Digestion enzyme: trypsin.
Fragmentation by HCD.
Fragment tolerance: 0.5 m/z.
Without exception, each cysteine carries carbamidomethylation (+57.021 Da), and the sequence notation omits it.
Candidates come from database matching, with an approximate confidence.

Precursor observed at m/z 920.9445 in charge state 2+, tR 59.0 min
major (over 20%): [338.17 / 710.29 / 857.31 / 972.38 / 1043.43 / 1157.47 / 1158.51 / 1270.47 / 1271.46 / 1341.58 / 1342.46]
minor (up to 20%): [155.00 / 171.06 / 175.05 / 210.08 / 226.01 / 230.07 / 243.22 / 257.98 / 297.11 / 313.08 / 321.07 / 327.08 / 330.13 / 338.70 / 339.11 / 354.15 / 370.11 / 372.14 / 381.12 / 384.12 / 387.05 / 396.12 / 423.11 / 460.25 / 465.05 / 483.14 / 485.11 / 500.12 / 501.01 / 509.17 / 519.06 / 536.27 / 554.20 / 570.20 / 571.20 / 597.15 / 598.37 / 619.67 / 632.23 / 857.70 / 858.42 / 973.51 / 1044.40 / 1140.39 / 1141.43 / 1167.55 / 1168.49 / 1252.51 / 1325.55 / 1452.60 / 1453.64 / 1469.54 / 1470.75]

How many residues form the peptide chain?
The peptide is 17 residues long.

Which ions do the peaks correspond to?
y1 175.05, y2 338.17, y5 597.15, y6 710.29, y7 857.31, y8 972.38, y9 1043.43, y10 1157.47, y11 1270.47, y12 1341.58, y13 1469.54, b2 171.06, b3 257.98, b4 372.14, b5 500.12, b6 571.20, y2-17 321.07, y10-17 1140.39, y10-18^2+ 570.20, y11-18 1252.51, y13-17 1452.60, b4-18 354.15, b5-17 483.14, b6-17 554.20, a3 230.07, y8 M+1 973.51, y9 M+1 1044.40, y10-17 M+1 1141.43, y10 M+1 1158.51, y11 M+1 1271.46, y12 M+1 1342.46, y13-17 M+1 1453.64

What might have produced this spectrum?
LGSNQALNADFLGSDYR
Match probability: 0.99
Also possible: none found

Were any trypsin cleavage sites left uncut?
Missed sites: 0.

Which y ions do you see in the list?
y1, y2, y5, y6, y7, y8, y9, y10, y11, y12 and y13.

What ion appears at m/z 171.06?
The signal at m/z 171.06 is annotated b2: the first 2 residues (LG), charge 1+.

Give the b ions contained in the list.
b2, b3, b4, b5 and b6.